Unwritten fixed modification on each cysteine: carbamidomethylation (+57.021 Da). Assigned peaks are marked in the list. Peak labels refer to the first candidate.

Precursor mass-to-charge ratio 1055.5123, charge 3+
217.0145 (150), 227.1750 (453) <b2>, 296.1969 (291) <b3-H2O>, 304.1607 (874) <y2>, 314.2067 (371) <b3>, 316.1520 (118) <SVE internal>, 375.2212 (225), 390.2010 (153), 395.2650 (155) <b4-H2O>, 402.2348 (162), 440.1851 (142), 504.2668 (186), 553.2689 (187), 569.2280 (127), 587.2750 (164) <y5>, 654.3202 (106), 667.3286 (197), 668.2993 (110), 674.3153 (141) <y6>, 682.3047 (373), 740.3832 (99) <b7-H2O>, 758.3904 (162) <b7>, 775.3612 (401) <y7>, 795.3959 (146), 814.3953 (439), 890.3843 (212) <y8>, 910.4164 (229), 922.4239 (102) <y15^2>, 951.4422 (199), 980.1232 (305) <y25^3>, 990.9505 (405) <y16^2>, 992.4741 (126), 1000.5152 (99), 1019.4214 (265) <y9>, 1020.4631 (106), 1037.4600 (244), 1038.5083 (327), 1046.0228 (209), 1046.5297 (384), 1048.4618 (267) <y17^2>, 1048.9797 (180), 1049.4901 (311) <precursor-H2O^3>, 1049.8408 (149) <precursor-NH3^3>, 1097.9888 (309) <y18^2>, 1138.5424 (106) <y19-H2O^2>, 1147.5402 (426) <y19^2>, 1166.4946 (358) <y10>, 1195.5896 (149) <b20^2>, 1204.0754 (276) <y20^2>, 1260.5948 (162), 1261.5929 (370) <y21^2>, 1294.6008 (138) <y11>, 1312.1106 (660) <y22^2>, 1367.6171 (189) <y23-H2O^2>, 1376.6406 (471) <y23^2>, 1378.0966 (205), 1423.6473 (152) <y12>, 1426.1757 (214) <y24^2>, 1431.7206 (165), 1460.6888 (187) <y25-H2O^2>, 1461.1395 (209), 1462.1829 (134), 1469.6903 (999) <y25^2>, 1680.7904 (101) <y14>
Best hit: LISVETDIVVDHYKEEKFEDTSPADER (99%)
Modifications: none; Elemental formula: C138H214N34O51; Monoisotopic mass: 3163.5197 Da; Error: -1.5 ppm; Explained intensity: 65%; Bonds covered: 21 of 26; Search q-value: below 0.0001; Source protein: Heat shock protein 75 kDa, mitochondrial (Trap1, Q9CQN1); Protein's organism: Mus musculus; Stretches of unproven order: K14-E15, P23-D25, E26-R27

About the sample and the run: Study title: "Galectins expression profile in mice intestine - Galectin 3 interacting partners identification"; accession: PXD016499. The sample derives from Mus musculus. Sample conditions: strain: C57BL/6; material: jejunum enterocytes. The sample was digested using trypsin. Frag. method: HCD.